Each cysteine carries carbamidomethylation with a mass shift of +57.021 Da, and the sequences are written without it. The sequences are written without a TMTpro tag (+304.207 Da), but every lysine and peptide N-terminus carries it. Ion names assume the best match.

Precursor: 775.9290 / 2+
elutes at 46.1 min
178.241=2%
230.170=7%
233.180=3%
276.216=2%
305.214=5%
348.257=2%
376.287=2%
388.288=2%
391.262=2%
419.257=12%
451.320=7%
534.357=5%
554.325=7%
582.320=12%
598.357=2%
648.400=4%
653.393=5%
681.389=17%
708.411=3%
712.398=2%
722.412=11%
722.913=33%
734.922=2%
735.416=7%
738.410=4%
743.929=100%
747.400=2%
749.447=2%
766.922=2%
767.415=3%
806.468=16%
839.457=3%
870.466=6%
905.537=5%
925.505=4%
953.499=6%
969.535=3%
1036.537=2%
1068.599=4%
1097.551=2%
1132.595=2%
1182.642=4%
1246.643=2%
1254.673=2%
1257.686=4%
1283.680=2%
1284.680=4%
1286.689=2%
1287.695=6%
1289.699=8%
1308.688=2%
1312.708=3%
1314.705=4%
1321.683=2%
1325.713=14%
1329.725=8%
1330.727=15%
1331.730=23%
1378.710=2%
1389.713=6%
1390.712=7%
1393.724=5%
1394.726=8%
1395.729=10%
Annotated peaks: cleaved tag = 305.214 | a1 = 391.262 | b1 = 419.257 | y1 = 451.320 | y2-CH4SO = 534.357 | a2 = 554.325 | b2 = 582.320 | y2 = 598.357 | y3-CH4SO = 648.400 | a3 = 653.393 | b3 = 681.389 | y3 = 712.398 | b4 = 738.410 | precursor-CH4SO^2+ = 743.929 | y4-CH4SO = 749.447 | precursor-H2O^2+ = 766.922 | precursor-NH3^2+ = 767.415 | y5-CH4SO = 806.468 | b5 = 839.457 | y5 = 870.466 | y6-CH4SO = 905.537 | a6 = 925.505 | b6 = 953.499 | y6 = 969.535 | b7-CH4SO = 1036.537 | y7-CH4SO = 1068.599 | y7 = 1132.595
Candidate: NYVGTNM[Oxidation]K (confidence 99%)
PTMs: oxidation on M7; Elemental formula: C55[13C]14H113N13[15N]4O20S; Calculated mass: 1549.8420 Da; Intensity explained: 52%; Bonds covered: 7 of 7; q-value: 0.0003; Taxon: Homo sapiens; Order taken from the database: none

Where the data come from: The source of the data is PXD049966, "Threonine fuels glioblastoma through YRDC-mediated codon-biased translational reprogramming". The sample derives from Homo sapiens. Cell pellets lysed in NP-40 buffer with protease and phosphatase inhibitors; 50 µg protein trypsin-digested, TMTpro labelled, fractionated, and analysed on an Orbitrap Fusion Lumos with MS2 acquisition. Sample details: strain: GSC456; material: glioblastoma stem cells; health: glioblastoma; fraction: 04. Digestion was done with trypsin. Mass spectrometer: Orbitrap Fusion Lumos. Fragmentation method: HCD.